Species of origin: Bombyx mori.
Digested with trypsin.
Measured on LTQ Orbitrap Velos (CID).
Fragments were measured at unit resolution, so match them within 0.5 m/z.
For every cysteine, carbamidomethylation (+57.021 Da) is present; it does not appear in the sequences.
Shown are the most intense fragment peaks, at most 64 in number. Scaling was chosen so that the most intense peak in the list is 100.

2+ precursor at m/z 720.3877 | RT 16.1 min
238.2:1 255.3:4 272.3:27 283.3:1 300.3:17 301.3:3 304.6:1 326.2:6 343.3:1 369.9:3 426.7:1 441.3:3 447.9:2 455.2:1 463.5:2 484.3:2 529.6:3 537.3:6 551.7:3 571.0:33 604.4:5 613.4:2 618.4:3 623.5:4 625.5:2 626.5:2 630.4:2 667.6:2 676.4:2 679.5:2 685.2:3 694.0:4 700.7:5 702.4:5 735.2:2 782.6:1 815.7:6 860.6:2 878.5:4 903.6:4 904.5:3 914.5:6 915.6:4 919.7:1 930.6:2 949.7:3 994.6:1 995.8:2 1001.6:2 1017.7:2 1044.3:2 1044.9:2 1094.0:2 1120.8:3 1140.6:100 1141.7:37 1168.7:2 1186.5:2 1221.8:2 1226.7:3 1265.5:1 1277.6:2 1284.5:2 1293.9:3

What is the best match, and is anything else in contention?
WIPEVDYPPPVK, probability 0.98

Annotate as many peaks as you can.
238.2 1 unknown
255.3 4 unknown
272.3 27 a2
283.3 1 unknown
300.3 17 b2
301.3 3 unknown
304.6 1 unknown
326.2 6 y3-NH3
343.3 1 unknown
369.9 3 unknown
426.7 1 unknown
441.3 3 unknown
447.9 2 unknown
455.2 1 unknown
463.5 2 unknown
484.3 2 unknown
529.6 3 unknown
537.3 6 y5
551.7 3 unknown
571.0 33 y10 2+
604.4 5 unknown
613.4 2 unknown
618.4 3 unknown
623.5 4 unknown
625.5 2 unknown
626.5 2 unknown
630.4 2 unknown
667.6 2 unknown
676.4 2 unknown
679.5 2 unknown
685.2 3 unknown
694.0 4 unknown
700.7 5 y6
702.4 5 unknown
735.2 2 unknown
782.6 1 unknown
815.7 6 y7
860.6 2 unknown
878.5 4 unknown
903.6 4 b7
904.5 3 b7 iso1
914.5 6 y8
915.6 4 unknown
919.7 1 unknown
930.6 2 unknown
949.7 3 unknown
994.6 1 unknown
995.8 2 unknown
1001.6 2 unknown
1017.7 2 unknown
1044.3 2 unknown
1044.9 2 unknown
1094.0 2 unknown
1120.8 3 unknown
1140.6 100 y10
1141.7 37 y10 iso1
1168.7 2 unknown
1186.5 2 unknown
1221.8 2 unknown
1226.7 3 unknown
1265.5 1 unknown
1277.6 2 unknown
1284.5 2 unknown
1293.9 3 b11

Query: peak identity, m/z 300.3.
The ion observed at m/z 300.3 is b2. It represents the first 2 residues (WI), charge 1+.

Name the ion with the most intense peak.
Peak m/z 1140.6 -> y10: the last 10 residues (PEVDYPPPVK), charge 1+.

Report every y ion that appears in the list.
y5, y6, y7, y8 and y10.